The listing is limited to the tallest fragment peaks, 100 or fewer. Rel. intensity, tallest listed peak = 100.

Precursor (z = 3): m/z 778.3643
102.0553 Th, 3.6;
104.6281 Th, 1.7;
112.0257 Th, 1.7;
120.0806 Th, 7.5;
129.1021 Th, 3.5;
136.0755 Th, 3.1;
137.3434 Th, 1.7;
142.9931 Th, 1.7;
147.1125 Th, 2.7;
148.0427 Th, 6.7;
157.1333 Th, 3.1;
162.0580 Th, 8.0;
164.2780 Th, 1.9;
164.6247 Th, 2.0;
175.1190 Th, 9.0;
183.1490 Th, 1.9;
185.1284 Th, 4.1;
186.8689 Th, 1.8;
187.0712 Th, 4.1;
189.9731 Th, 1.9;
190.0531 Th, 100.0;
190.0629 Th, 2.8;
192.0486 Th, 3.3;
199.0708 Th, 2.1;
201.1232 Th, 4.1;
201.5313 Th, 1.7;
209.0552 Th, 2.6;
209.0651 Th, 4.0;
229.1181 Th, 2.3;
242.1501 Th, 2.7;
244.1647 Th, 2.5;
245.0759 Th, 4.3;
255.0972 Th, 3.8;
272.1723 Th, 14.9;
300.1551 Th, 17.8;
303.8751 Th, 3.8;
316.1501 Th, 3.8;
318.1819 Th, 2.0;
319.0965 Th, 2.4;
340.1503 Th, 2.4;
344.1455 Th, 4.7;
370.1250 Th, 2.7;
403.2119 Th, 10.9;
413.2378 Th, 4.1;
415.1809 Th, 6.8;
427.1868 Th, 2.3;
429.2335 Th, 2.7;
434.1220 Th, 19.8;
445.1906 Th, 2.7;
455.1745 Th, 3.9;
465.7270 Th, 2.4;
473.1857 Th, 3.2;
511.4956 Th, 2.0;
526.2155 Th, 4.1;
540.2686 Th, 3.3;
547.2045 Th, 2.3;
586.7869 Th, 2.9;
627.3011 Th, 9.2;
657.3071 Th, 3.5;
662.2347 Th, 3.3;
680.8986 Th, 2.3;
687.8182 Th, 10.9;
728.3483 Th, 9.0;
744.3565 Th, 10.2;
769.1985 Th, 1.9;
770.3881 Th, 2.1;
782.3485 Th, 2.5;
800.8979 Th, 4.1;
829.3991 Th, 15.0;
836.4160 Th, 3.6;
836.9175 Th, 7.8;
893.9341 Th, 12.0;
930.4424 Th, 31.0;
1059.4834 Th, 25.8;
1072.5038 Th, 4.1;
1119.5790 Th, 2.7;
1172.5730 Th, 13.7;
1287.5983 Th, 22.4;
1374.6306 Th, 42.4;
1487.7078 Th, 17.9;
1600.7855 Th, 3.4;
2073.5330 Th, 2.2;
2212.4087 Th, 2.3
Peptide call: [+42.0106]-M[+15.9949]EDLDALLSDLETTTSHMPR
ID confidence: 90%
Formula: C96H157N25O38S2
Monoisotopic mass: 2332.0563 Da
Mass error: +6.3 ppm
Explained intensity: 82%
Backbone bonds with an ion: 19 of 19
Protein match: Transforming growth factor beta-1-induced transcript 1 protein (TGFB1I1, O43294)
Location: 1-20
Protein's organism: Homo sapiens
Fragment ions: 175.1190 (y1) | 272.1723 (y2) | 403.2119 (y3) | 540.2686 (y4) | 627.3011 (y5) | 728.3483 (y6) | 829.3991 (y7) | 930.4424 (y8) | 465.7270 (y8²⁺) | 1059.4834 (y9) | 1172.5730 (y10) | 586.7869 (y10²⁺) | 1287.5983 (y11) | 1374.6306 (y12) | 687.8182 (y12²⁺) | 1487.7078 (y13) | 744.3565 (y13²⁺) | 1600.7855 (y14) | 800.8979 (y14²⁺) | 836.4160 (y15²⁺) | 893.9341 (y16²⁺) | 1072.5038 (y19²⁺) | 190.0531 (b1) | 319.0965 (b2) | 434.1220 (b3) | 547.2045 (b4) | 662.2347 (b5) | 255.0972 (b2-CH4SO) | 370.1250 (b3-CH4SO) | 162.0580 (a1) | 157.1333 (int AL-CO) | 185.1284 (int AL) | 187.0712 (int DA) | 201.1232 (int LS) | 229.1181 (int DL) | 245.0759 (int ED) | 300.1551 (int LDA) | 316.1501 (int LSD) | 344.1455 (int DLD) | 413.2378 (int LDAL) | 415.1809 (int DLDA) | 429.2335 (int LLSD) | 445.1906 (int SDLE) | 473.1857 (int EDLD) | 102.0553 (E immonium)

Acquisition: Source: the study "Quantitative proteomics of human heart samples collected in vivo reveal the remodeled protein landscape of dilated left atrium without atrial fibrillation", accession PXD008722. The biological material was derived from Homo sapiens. Experimental condition: material: right atrium biopsy; clinical group: mitral valve regurgitation; fraction: 1. Cleaved with trypsin. The measurements used Q Exactive as the mass spectrometer and HCD for fragmentation.